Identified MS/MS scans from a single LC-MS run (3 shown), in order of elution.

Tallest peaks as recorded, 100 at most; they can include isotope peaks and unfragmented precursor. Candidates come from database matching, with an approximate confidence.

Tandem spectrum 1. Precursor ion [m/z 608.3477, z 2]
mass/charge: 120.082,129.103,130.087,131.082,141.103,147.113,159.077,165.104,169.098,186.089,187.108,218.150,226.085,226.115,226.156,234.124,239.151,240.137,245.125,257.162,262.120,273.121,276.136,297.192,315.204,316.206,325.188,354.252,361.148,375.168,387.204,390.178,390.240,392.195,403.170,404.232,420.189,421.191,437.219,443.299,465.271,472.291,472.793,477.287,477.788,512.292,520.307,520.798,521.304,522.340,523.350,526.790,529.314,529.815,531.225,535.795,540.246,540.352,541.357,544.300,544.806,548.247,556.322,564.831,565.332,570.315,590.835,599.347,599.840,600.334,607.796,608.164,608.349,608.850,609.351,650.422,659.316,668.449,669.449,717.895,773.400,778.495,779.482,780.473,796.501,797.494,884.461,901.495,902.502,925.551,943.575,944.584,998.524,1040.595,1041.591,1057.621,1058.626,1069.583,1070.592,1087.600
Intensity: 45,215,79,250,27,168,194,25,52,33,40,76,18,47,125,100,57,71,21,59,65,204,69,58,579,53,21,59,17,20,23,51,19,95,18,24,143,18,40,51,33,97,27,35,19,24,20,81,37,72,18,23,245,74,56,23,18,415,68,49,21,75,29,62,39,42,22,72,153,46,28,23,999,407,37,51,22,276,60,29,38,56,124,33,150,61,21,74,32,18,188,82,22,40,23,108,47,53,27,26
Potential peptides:
1) SANFQKPKPAK	0.99
Theoretical neutral mass: 1214.6772 Da
Precursor mass error: +3.0 ppm
Annotated peaks: 120.082 = immonium F, 129.103 = y1-H2O, 130.087 = y1-NH3, 131.082 = a2, 141.103 = int PA-CO, 147.113 = y1, 159.077 = b2, 169.098 = int PA, 186.089 = int AN, 218.150 = y2, 226.156 = int KP, 234.124 = int NF-CO, 245.125 = a3, 257.162 = int QK, 262.120 = int NF, 273.121 = b3, 276.136 = int FQ, 297.192 = y3-H2O, 315.204 = y3, 316.206 = y3 isotope, 354.252 = int KPK, 387.204 = b7++, 390.178 = int NFQ, 390.240 = y7-NH3++, 392.195 = a4, 404.232 = int FQK, 420.189 = b4, 421.191 = b4 isotope, 443.299 = y4, 472.291 = y8++, 472.793 = y8++ isotope, 520.798 = y9-NH3++, 521.304 = y9-NH3++ isotope, 529.314 = y9++, 529.815 = y9++ isotope, 531.225 = b5-NH3, 540.352 = y5, 541.357 = y5 isotope, 548.247 = b5, 556.322 = y10-NH3++, 564.831 = y10++, 565.332 = y10++ isotope, 599.347 = precursor-H2O++, 599.840 = precursor-NH3++, 608.349 = precursor++, 608.850 = precursor++ isotope, 609.351 = precursor++ 2nd isotope, 659.316 = b6-NH3, 668.449 = y6, 669.449 = y6 isotope, 773.400 = b7, 779.482 = y7-NH3, 796.501 = y7, 884.461 = b8-NH3, 901.495 = b8, 902.502 = b8 isotope, 943.575 = y8, 944.584 = y8 isotope, 1040.595 = y9-NH3, 1041.591 = a10, 1057.621 = y9, 1058.626 = y9 isotope, 1069.583 = b10, 1070.592 = b10 isotope

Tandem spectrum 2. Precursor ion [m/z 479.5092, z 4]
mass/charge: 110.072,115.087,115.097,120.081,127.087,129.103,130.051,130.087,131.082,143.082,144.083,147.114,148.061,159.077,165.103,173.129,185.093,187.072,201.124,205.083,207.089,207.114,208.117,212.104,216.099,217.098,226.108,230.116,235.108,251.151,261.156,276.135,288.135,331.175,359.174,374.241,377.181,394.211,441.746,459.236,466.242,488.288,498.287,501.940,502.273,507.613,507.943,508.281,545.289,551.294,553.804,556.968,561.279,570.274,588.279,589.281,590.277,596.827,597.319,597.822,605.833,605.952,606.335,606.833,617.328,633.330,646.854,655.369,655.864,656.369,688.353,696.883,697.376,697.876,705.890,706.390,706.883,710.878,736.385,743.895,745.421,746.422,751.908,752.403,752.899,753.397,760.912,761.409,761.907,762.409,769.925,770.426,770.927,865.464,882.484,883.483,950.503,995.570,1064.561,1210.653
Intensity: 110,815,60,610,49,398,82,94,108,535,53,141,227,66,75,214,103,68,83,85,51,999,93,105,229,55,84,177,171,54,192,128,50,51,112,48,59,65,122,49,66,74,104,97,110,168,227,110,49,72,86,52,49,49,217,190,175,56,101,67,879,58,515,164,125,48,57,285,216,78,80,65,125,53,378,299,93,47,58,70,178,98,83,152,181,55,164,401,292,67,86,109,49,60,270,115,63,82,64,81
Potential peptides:
1) AASFQTVSQLHKENLNK	0.99
Theoretical neutral mass: 1913.9959 Da
Precursor mass error: +6.1 ppm
Annotated peaks: 110.072 = immonium H, 115.087 = a2, 120.081 = immonium F, 129.103 = y1-H2O, 130.087 = y1-NH3, 131.082 = y2++, 143.082 = b2, 147.114 = y1, 159.077 = int AS, 173.129 = int TV-CO, 201.124 = int TV, 207.114 = int SF-CO, 208.117 = int SF-CO isotope, 212.104 = b3-H2O, 216.099 = int SQ, 217.098 = int SF-H2O, 230.116 = b3, 235.108 = int SF, 251.151 = int LH, 261.156 = y2, 276.135 = int FQ, 359.174 = b4-H2O, 374.241 = y3, 377.181 = b4, 441.746 = y7++, 466.242 = int SQLH, 488.288 = y4, 498.287 = y8++, 553.804 = y9-NH3++, 588.279 = b6-H2O, 596.827 = y10-H2O++, 597.319 = y10-NH3++, 597.822 = y10-NH3++ isotope, 605.833 = y10++, 606.335 = y10++ isotope, 606.833 = y10++ 2nd isotope, 617.328 = y5, 646.854 = y11-NH3++, 655.369 = y11++, 696.883 = y12-H2O++, 697.376 = y12-NH3++, 697.876 = y12-NH3++ isotope, 705.890 = y12++, 706.390 = y12++ isotope, 745.421 = y6, 746.422 = y6 isotope, 760.912 = y13-H2O++, 761.409 = y13-NH3++, 761.907 = y13-NH3++ isotope, 762.409 = y13-NH3++ 2nd isotope, 769.925 = y13++, 770.426 = y13++ isotope, 770.927 = y13++ 2nd isotope, 865.464 = y7-NH3, 882.484 = y7, 883.483 = y7 isotope, 995.570 = y8, 1210.653 = y10

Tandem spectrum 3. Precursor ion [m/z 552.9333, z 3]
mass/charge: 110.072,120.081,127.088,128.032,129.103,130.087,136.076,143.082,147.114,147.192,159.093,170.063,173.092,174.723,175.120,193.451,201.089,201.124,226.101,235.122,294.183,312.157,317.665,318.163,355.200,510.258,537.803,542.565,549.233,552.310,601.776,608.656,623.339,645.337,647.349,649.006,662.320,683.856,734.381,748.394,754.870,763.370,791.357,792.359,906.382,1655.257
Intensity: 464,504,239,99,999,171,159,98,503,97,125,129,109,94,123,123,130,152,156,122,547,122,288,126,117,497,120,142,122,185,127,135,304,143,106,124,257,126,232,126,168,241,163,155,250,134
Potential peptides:
1) MC[Carbamidomethyl]RTLEDQLSEFK	0.99
Theoretical neutral mass: 1655.7647 Da
Precursor mass error: +8.0 ppm
Annotated peaks: 120.081 = immonium F, 129.103 = y1-H2O, 130.087 = y1-NH3, 147.114 = y1, 201.124 = int LS, 294.183 = y2, 510.258 = y4, 549.233 = b4, 623.339 = y5, 662.320 = b5, 734.381 = y6-NH3, 754.870 = y12-NH3++, 763.370 = y12++, 791.357 = b6, 792.359 = b6 isotope, 906.382 = b7

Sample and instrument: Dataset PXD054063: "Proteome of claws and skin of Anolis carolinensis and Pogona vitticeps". The study's record names Anolis carolinensis and Pogona vitticeps. The study tests whether genes linked to claws (hair keratin homologs and epidermal differentiation complex genes EDYM1 and EDCCs) are expressed as proteins in lizard claws. Claws or claw-bearing toes and skin of the green anole and bearded dragon were compared by shotgun proteomics. The sample: material: back skin. The peptides come from proteins digested with trypsin. Acquisition: HCD on Orbitrap Exploris 480.